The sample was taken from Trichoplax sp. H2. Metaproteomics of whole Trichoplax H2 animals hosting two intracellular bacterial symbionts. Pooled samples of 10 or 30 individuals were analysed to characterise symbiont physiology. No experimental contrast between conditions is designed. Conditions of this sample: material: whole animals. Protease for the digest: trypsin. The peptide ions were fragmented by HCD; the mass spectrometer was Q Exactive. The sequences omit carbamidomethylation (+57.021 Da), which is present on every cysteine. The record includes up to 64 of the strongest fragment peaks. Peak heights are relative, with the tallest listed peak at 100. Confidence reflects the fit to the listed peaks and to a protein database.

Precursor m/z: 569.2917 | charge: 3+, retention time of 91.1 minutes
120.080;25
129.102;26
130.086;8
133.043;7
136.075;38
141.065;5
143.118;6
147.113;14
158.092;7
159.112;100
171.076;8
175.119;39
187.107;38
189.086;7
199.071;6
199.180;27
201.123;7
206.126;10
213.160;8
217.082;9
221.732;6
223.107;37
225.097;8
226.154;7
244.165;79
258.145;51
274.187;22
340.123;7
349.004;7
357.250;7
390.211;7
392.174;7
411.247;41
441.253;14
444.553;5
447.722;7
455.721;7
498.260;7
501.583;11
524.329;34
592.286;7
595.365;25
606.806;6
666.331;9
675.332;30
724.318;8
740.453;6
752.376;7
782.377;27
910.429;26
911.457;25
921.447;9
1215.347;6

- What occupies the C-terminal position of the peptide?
  Arginine, written R.

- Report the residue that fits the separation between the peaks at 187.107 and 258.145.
  The spacing comes out at 71.038. That corresponds to alanine (A), residue mass 71.037.

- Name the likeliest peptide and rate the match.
  SVAVHSDVDSNALHVR [very strong, 99%]

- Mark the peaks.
  y1 175.119 | y2 274.187 | y3 411.247 | y3++ 206.126 | y4 524.329 | y5 595.365 | y8 911.457 | y11++ 606.806 | y12++ 675.332 | b2 187.107 | b3 258.145 | b9 910.429 | b9++ 455.721 | y1-NH3 158.092 | y7-NH3++ 390.211 | y8-NH3++ 447.722 | y12-H2O++ 666.331 | a2 159.112 | internal HS 225.097 | internal HSD 340.123

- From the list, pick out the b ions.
  b2, b3 and b9.